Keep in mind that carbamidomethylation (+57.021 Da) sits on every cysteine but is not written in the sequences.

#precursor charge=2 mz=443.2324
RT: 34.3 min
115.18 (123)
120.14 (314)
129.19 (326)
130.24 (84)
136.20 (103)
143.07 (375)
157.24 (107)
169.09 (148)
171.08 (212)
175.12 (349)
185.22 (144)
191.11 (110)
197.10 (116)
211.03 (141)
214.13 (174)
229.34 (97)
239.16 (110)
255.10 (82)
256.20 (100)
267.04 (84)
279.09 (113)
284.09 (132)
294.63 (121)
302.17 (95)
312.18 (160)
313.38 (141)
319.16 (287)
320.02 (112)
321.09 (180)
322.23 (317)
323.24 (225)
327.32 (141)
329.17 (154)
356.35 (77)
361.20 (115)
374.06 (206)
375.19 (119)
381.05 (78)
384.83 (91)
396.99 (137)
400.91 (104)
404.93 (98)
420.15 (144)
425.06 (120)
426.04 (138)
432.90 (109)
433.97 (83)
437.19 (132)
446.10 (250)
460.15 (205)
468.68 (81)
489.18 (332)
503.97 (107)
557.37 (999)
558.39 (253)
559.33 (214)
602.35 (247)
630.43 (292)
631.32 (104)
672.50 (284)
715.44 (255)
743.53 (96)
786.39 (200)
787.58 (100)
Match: VNDPVWR (0.99)
PTMs: none; Elemental formula: C40H60N12O11; Calculated mass: 884.4505 Da; Bonds covered: 6 of 6; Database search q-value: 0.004; Measured neutral mass: 884.450 Da; Order not fixed by the main ion series: none
Fragment assignments: 557.37 = y_4, 175.12 = y_1, 672.50 = y_5, 558.39 = y_4 13C, 460.15 = y_3, 786.39 = y_6, 214.13 = b_2, 312.18 = b_3-NH3, 329.17 = b_3, 197.10 = b_2-NH3, 361.20 = y_2, 787.58 = y_6 13C, 356.35 = b_6 2+

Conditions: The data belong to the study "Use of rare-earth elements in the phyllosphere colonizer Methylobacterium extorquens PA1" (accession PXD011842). The sample analysed here came from Methylorubrum extorquens PA1. Experimental condition: strain: PA1; material: bacterial cells. The proteins had been digested by trypsin. Measured on Orbitrap Fusion (HCD). The fragment scans are low resolution (about ±0.5 m/z).